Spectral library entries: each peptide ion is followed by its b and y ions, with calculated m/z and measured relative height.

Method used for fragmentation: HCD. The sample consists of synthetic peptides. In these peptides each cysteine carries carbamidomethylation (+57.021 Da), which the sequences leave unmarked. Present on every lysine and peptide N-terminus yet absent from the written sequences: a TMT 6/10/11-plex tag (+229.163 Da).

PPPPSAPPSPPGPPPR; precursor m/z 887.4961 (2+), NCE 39
175.119 (8.0) y1
272.172 (3.0) y2
327.223 (41.0) b1
369.224 (4.0) y3
424.276 (16.0) b2
466.277 (22.0) y4
499.775 (15.0) y10++
521.328 (2.0) b3
523.299 (2.0) y5
620.352 (5.0) y6
675.862 (33.0) y14++
705.413 (19.0) b5
717.404 (37.0) y7
724.388 (15.0) y15++
776.450 (40.0) b6
804.436 (3.0) y8
901.489 (12.0) y9
998.542 (71.0) y10
1057.588 (9.0) b9
1069.579 (12.0) y11
1156.611 (9.0) y12
1253.664 (36.0) y13
1350.716 (54.0) y14
1447.769 (100.0) y15

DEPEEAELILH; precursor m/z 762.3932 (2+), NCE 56
156.077 (100.0) y1
269.161 (4.0) y2
345.197 (58.0) b1
474.240 (52.0) b2
571.292 (8.0) b3
700.335 (23.0) b4
829.378 (19.0) b5
900.415 (4.0) b6
1029.457 (1.0) b7

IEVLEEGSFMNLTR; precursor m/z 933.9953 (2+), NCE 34
175.119 (34.0) y1
276.167 (7.0) y2
343.254 (61.0) b1
389.251 (8.0) y3
472.297 (100.0) b2
503.294 (6.0) y4
571.365 (59.0) b3
634.334 (7.0) y5
684.449 (38.0) b4
781.403 (6.0) y6
813.492 (40.0) b5
868.435 (5.0) y7
925.456 (76.0) y8
942.535 (28.0) b6
999.556 (9.0) b7
1054.499 (31.0) y9
1086.588 (16.0) b8
1183.541 (33.0) y10
1233.656 (8.0) b9
1296.625 (44.0) y11
1364.697 (10.0) b10
1395.694 (31.0) y12
1478.740 (6.0) b11
1524.736 (35.0) y13

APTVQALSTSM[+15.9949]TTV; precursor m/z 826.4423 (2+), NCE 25
219.134 (8.0) y2
301.207 (13.0) b1
320.182 (9.0) y3
467.217 (7.0) y4
554.249 (8.0) y5
598.376 (19.0) b4
655.297 (5.0) y6
726.435 (22.0) b5
742.329 (13.0) y7
797.472 (33.0) b6
855.413 (4.0) y8
910.556 (100.0) b7
997.588 (39.0) b8
1054.509 (3.0) y10
1098.636 (31.0) b9
1185.668 (21.0) b10
1332.703 (16.0) b11
1433.751 (7.0) b12

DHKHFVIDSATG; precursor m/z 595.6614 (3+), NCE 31
177.087 (85.5) y2
248.124 (4.3) y3
345.197 (20.3) b1
420.261 (15.9) b3++
482.256 (2.9) b2
488.790 (71.0) b4++
562.324 (85.5) b5++
611.858 (100.0) b6++
668.401 (39.1) b7++
725.914 (79.7) b8++
769.430 (49.3) b9++
804.949 (49.3) b10++

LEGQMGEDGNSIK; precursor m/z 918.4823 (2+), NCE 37
343.254 (51.0) b1
376.276 (100.0) y1
472.297 (61.0) b2
489.360 (25.0) y2
529.318 (25.0) b3
576.392 (28.0) y3
657.377 (64.0) b4
690.435 (8.0) y4
747.456 (80.0) y5
788.417 (28.0) b5
845.439 (21.0) b6
862.483 (21.0) y6
974.481 (22.0) b7
991.526 (9.0) y7
1048.547 (26.0) y8
1089.508 (55.0) b8
1146.530 (8.0) b9
1179.588 (16.0) y9
1260.573 (16.0) b10
1307.646 (2.0) y10
1347.605 (14.0) b11
1364.668 (14.0) y11
1460.689 (6.0) b12
1493.710 (9.0) y12

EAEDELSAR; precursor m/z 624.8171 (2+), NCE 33
175.119 (57.0) y1
246.156 (6.0) y2
333.188 (5.0) y3
359.213 (31.0) b1
430.250 (13.0) b2
446.272 (42.0) y4
559.292 (21.0) b3
575.315 (93.0) y5
674.319 (100.0) b4
690.342 (18.0) y6
803.362 (76.0) b5
819.384 (10.0) y7
890.421 (36.0) y8
916.446 (30.0) b6
1003.478 (25.0) b7
1074.515 (17.0) b8

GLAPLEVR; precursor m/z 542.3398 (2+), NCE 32
175.119 (22.0) y1
274.187 (70.0) y2
287.192 (6.0) b1
400.276 (13.0) b2
403.230 (1.0) y3
471.313 (41.0) b3
568.366 (3.0) b4
613.367 (10.0) y5
681.450 (25.0) b5
684.404 (9.0) y6
797.488 (6.0) y7
810.492 (100.0) b6
909.561 (14.0) b7

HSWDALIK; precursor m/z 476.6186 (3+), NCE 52
184.118 (13.0) b1++
227.634 (7.0) b2++
320.674 (6.0) b3++
367.229 (79.0) b1
376.276 (100.0) y1
378.187 (14.0) b4++
454.261 (48.0) b2
489.360 (48.0) y2
602.444 (5.0) y3
640.340 (4.0) b3
673.481 (2.0) y4
755.367 (33.0) b4
826.405 (2.0) b5